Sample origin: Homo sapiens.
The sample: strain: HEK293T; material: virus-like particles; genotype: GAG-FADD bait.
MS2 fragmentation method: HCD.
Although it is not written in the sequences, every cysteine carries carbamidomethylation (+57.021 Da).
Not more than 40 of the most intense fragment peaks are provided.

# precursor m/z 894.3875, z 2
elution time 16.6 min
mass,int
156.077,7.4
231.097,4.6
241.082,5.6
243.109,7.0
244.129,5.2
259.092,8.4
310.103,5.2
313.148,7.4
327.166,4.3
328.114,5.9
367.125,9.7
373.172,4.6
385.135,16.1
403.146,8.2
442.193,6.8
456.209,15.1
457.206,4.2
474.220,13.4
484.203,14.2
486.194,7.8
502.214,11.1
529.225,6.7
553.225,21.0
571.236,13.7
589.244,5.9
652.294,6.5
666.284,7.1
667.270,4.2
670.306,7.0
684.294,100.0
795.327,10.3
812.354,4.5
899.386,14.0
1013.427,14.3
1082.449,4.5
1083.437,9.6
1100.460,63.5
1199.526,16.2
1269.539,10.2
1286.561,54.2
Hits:
* EESGVSVSNSQPTNESH (prob. 0.99)
Modified residues: none | Molecular formula: C70H110N22O33 | Precursor error: -0.1 ppm | Bonds covered: 12 of 16 | Source protein: Equilibrative nucleoside transporter 1 (SLC29A1, Q99808) | Location: 264-280 | Taxon: Homo sapiens | Neutral mass: 1786.760 Da | Stretches of unproven order: S3-G4, P12-T13, N14-E15
Peak assignments: 156.077 y1; 231.097 a2; 241.082 b2-H2O; 243.109 y2; 244.129 int(SGV); 259.092 b2; 313.148 int(SQP); 327.166 int(QPT); 328.114 b3-H2O; 373.172 int(ESGV); 385.135 b4-H2O; 403.146 b4; 442.193 int(PTNE); 474.220 a5; 484.203 b5-H2O; 486.194 y4; 502.214 b5; 529.225 int(PTNES); 571.236 b6-H2O; 589.244 b6; 666.284 y6-H2O; 667.270 y6-NH3; 670.306 b7-H2O; 684.294 y6; 795.327 y7-NH3; 812.354 y7; 899.386 y8; 1013.427 y9; 1082.449 y10-H2O; 1083.437 y10-NH3; 1100.460 y10; 1199.526 y11; 1269.539 y12-NH3; 1286.561 y12